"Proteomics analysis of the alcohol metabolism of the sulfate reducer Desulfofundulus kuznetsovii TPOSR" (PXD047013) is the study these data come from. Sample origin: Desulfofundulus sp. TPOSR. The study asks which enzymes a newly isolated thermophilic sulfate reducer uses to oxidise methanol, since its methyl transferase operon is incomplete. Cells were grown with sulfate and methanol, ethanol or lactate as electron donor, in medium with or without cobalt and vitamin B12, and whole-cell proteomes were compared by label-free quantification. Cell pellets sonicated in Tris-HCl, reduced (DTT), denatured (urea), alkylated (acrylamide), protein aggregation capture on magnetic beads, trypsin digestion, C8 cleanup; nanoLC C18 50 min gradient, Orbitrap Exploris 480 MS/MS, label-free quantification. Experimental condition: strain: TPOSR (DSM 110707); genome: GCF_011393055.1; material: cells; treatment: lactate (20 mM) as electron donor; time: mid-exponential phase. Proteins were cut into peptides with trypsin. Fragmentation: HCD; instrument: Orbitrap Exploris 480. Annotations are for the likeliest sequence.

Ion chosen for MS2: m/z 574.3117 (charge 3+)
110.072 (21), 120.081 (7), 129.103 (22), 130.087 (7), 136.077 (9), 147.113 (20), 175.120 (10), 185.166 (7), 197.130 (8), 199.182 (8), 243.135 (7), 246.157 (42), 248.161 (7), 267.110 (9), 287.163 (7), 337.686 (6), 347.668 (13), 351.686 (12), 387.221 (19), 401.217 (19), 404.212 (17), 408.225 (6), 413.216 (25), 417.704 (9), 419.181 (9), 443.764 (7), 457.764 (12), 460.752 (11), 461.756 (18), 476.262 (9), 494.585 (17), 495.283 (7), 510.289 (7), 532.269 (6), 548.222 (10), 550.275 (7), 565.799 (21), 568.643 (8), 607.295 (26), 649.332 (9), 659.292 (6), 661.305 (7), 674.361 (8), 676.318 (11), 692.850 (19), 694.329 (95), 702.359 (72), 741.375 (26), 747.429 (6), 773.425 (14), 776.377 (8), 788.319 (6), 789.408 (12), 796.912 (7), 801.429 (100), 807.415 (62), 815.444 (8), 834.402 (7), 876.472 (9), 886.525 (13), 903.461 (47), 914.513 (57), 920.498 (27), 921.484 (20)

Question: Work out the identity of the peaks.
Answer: 110.072 -> imm(H), 129.103 -> y1-H2O, 130.087 -> y1-NH3, 136.077 -> imm(Y), 147.113 -> y1, 197.130 -> int VP, 267.110 -> int HE, 287.163 -> b5^2+, 347.668 -> y6^2+, 351.686 -> b6^2+, 401.217 -> b7^2+, 404.212 -> y7^2+, 413.216 -> y3, 419.181 -> int SGHH, 457.764 -> b8^2+, 460.752 -> y8^2+, 476.262 -> b4, 510.289 -> y9^2+, 532.269 -> y4-H2O, 550.275 -> y4, 565.799 -> y10-H2O^2+, 607.295 -> y5, 674.361 -> a6, 676.318 -> y6-H2O, 694.329 -> y6, 702.359 -> b6, 789.408 -> y7-H2O, 801.429 -> b7, 807.415 -> y7, 914.513 -> b8, 920.498 -> y8

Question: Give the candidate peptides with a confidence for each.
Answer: GYRVPEVLLSGHHEK - near certain

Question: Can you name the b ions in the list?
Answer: b4, b5, b6, b7 and b8.

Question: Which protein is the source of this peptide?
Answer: tRNA (guanine-N(1)-)-methyltransferase (trmD, A0A1M6KUN3, Desulfofundulus thermosubterraneus), residues 189 to 203.

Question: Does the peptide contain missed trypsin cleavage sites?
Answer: 1 missed: after R3.